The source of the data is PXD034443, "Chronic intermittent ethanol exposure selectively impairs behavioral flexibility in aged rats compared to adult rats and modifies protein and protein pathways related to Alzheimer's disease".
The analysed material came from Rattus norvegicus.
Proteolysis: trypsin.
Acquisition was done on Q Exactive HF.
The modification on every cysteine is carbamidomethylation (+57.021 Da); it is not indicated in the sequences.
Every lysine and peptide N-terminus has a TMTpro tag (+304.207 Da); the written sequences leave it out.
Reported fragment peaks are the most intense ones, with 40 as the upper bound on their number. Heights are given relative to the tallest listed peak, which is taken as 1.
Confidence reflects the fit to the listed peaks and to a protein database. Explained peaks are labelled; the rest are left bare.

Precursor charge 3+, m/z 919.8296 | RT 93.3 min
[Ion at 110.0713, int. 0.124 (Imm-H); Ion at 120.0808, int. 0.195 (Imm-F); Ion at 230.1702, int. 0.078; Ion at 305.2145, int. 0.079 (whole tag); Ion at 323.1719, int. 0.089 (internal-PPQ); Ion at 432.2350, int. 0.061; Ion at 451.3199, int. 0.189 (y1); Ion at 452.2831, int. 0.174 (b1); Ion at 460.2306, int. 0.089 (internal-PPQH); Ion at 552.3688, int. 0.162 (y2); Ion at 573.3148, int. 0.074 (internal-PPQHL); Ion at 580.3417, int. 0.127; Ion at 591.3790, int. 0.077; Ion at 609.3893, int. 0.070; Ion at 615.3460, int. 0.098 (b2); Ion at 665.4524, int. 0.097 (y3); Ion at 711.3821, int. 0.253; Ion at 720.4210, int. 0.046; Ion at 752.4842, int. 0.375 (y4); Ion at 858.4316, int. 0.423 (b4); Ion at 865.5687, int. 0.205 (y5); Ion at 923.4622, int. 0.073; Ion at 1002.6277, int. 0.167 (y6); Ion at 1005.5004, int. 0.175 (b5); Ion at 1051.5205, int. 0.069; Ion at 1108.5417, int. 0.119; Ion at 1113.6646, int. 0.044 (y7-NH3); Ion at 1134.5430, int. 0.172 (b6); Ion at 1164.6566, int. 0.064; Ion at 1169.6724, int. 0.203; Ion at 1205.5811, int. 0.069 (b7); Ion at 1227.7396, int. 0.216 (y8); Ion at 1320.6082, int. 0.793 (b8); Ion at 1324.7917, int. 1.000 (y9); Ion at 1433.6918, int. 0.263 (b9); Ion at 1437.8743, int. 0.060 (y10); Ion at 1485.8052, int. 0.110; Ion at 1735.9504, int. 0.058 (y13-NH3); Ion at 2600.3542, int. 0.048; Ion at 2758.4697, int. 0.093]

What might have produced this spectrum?
FYQDFEADIPPQHLSLTK
Chance of being right: 99%

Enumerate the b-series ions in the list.
b1, b2, b4, b5, b6, b7, b8 and b9.

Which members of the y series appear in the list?
y1, y2, y3, y4, y5, y6, y8, y9 and y10.